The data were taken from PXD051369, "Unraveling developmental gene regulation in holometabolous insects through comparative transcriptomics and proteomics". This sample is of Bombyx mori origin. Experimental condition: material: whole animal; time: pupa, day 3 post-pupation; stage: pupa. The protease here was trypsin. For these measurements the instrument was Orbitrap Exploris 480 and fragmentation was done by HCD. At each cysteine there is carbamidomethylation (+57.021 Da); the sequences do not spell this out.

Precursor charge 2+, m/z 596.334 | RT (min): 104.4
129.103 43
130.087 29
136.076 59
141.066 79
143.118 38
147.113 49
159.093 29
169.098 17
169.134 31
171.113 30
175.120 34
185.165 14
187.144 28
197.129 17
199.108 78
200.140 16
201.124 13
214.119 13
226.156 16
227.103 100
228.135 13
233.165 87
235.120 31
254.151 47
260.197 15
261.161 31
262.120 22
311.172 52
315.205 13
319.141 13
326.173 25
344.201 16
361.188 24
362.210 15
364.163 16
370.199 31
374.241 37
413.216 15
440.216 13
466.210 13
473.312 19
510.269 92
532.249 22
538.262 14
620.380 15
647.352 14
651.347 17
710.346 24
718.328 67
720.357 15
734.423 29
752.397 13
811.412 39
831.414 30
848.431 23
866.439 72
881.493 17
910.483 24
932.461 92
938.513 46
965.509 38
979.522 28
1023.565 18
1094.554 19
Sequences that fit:
1) [Delta:H(2)C(2)]-GGLGFNFVNIK, probability 0.90
Theoretical neutral mass: 1190.6448 Da
Source protein: Uncharacterized protein (A0A8R1WF36)
Position in protein: 87-97
Taxon: Bombyx mori
Residues whose order the peaks leave open: G1-G2
Fragment ions:
- y1-H2O, 129.103
- y1-NH3, 130.087
- b2, 141.066
- y1, 147.113
- a3, 226.156
- internal GLG, 228.135
- b3, 254.151
- y2, 260.197
- b4, 311.172
- internal GFN, 319.141
- internal NFV, 361.188
- y3, 374.241
- internal GFNF, 466.210
- y4, 473.312
- y5, 620.380
- y6, 734.423
- y7, 881.493
- b9, 932.461
- y8, 938.513